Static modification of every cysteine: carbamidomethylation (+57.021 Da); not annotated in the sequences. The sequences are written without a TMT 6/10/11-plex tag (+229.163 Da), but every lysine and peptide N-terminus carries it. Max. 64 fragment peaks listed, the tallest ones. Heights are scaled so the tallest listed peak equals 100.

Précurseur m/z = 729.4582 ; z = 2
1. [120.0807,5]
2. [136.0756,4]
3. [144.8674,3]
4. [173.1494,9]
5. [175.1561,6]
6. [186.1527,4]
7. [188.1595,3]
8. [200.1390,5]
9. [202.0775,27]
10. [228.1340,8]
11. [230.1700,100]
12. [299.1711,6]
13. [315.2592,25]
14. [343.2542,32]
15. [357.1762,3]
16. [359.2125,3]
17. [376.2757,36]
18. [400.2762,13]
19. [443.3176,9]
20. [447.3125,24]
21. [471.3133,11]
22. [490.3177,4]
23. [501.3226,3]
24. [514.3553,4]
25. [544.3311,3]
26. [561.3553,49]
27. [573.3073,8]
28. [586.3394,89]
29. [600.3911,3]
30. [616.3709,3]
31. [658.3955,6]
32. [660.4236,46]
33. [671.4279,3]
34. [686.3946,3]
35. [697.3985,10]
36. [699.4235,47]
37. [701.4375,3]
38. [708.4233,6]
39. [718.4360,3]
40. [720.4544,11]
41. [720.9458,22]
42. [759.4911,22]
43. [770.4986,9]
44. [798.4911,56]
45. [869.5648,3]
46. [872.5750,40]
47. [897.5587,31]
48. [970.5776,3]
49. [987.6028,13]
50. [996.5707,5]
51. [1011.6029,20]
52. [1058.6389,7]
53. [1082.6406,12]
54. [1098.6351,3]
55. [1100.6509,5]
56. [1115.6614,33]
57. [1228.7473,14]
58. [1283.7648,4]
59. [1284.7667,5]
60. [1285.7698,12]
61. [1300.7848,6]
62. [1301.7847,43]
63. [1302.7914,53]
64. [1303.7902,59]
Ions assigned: 376.28 -> y1, 447.31 -> y2, 561.36 -> y3, 660.42 -> y4, 759.49 -> y5, 872.58 -> y6, 987.60 -> y7, 1058.64 -> y8, 1115.66 -> y9, 343.25 -> b1, 400.28 -> b2, 471.31 -> b3, 586.34 -> b4, 699.42 -> b5, 798.49 -> b6, 897.56 -> b7, 1011.60 -> b8, 1082.64 -> b9, 544.33 -> y3-NH3, 970.58 -> y7-NH3, 1098.64 -> y9-NH3, 315.26 -> a1, 443.32 -> a3, 671.43 -> a5, 770.50 -> a6, 869.56 -> a7, 720.45 -> precursor-H2O^2+, 720.95 -> precursor-NH3^2+, 357.18 -> internal GADL, 230.17 -> intact tag
Proposed sequence: LGADLVVNAK
Confidence: very high, 99%
Modifications: only the fixed ones; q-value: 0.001; Measured neutral mass: 1456.902 Da

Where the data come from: The specimen is from Chryseobacterium sp. P567. The sample: strain: WX1; material: cells; time: 24 h; medium: doxycycline degradation medium. Proteins were digested with trypsin. Setup: Orbitrap Exploris 480, HCD.